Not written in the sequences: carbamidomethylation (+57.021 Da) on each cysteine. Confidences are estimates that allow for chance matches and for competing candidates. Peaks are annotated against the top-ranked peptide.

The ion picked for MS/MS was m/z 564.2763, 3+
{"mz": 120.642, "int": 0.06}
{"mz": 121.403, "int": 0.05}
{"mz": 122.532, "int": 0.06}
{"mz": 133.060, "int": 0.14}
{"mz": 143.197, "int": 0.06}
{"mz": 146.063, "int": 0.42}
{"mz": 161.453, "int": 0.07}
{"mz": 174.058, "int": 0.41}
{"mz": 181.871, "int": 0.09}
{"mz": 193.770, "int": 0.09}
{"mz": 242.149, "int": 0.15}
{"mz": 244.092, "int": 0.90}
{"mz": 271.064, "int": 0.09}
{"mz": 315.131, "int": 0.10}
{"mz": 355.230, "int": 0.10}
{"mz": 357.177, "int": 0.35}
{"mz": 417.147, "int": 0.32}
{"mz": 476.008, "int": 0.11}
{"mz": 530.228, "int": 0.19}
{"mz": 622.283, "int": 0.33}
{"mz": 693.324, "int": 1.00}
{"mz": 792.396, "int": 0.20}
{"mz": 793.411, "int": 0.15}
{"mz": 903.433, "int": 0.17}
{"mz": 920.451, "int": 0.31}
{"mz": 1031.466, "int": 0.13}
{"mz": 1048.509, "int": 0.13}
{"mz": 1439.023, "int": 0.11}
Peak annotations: y6 at 693.324 | int(DQ) at 244.092 | a1 at 146.063 | b1 at 174.058 | int(DQL) at 357.177 | y5 at 622.283 | b3 at 417.147 | y8 at 920.451 | y7 at 792.396 | b4 at 530.228 | y8-NH3 at 903.433 | int(QL) at 242.149 | y9 at 1048.509
Top candidate: (+42.01)-MDQLLQQVATNMEK, 99%
Molecular formula: C70H119N19O25S2; Bonds covered: 8 of 13; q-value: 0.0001; Protein's organism: Trichoplusia ni; Measured neutral mass: 1689.807 Da; Order not shown by the fragments: D2-Q3, T10-K14

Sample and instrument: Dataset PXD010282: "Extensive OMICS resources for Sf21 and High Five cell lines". Species in the dataset: Spodoptera frugiperda and Trichoplusia ni. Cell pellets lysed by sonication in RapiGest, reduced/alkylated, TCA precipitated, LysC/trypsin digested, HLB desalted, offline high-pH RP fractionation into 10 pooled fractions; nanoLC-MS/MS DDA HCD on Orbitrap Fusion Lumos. Conditions of this sample: strain: High Five; material: cells; extract: tryptic peptides, high pH reversed-phase prefractionated; method: MaxQuant Andromeda peak list, HCD FTMS. The protease used was trypsin. Fragments with a clear isotope pattern were recalculated as singly charged ions.